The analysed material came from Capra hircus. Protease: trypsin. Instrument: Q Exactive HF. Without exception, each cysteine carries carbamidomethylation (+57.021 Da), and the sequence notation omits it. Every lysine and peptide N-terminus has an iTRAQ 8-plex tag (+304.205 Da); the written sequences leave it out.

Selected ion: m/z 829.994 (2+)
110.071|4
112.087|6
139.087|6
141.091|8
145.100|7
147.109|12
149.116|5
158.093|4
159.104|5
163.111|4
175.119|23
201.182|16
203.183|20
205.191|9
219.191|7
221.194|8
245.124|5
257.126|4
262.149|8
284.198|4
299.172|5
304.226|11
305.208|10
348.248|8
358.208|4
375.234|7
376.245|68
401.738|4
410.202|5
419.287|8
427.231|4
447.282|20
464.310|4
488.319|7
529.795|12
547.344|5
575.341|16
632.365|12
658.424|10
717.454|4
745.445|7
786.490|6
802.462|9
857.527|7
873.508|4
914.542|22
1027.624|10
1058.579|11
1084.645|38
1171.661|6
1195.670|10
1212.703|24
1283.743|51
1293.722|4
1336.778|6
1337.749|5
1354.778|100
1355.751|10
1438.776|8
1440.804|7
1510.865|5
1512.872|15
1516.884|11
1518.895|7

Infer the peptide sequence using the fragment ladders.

The precursor sits at m/z 829.994 with charge 2+, so the neutral mass is 1657.973 Da.

y-ion series, C-terminus onward, starting at 19.018 (water plus a proton):
y1 175.119: +156.101 = R
y2 262.149: +87.030 = S
y3 375.234: +113.085 = L/I
y4 488.319: +113.085 = L/I
y6 658.424: +170.105 = maybe A + V, or G + L/I; order not shown
y7 786.490: +128.066 = Q
y8 857.527: +71.037 = A
y9 914.542: +57.015 = G
y10 1027.624: +113.082 = L/I
y11 1084.645: +57.021 = G
y12 1212.703: +128.058 = Q
y13 1283.743: +71.040 = A
From the last y ion to the whole peptide (MH+): 375.24 = A with the terminal +304.21

b-ion series, N-terminus onward, starting at 1.007 (a proton):
b1 376.245: +375.238 = A with the terminal +304.21
b2 447.282: +71.037 = A
b3 575.341: +128.059 = Q
b4 632.365: +57.024 = G
b5 745.445: +113.080 = L/I
b6 802.462: +57.017 = G
b7 873.508: +71.046 = A
b9 1058.579: +185.071 = maybe A + N, or G + Q; order not shown
b10 1171.661: +113.082 = L/I

Joining the ladders at b 1058.579 and y 658.424: 57.01 = G

Match = AAQGLGAQGLLLSR, mass (calc.) = 1657.978 Da. Note that the steps do not separate L from I.

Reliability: very strong, 99%
Labelled peaks: 112.087 (imm R-NH3); 158.093 (y_1-NH3); 175.119 (y_1); 245.124 (y_2-NH3); 257.126 (int AQG); 262.149 (y_2); 284.198 (int GLL); 299.172 (int QGL); 348.248 (a_1); 358.208 (y_3-NH3); 375.234 (y_3); 376.245 (b_1); 419.287 (a_2); 447.282 (b_2); 488.319 (y_4); 547.344 (a_3); 575.341 (b_3); 632.365 (b_4); 658.424 (y_6); 717.454 (a_5); 745.445 (b_5); 786.490 (y_7); 802.462 (b_6); 857.527 (y_8); 873.508 (b_7); 914.542 (y_9); 1027.624 (y_10); 1058.579 (b_9); 1084.645 (y_11); 1171.661 (b_10); 1195.670 (y_12-NH3); 1212.703 (y_12); 1283.743 (y_13)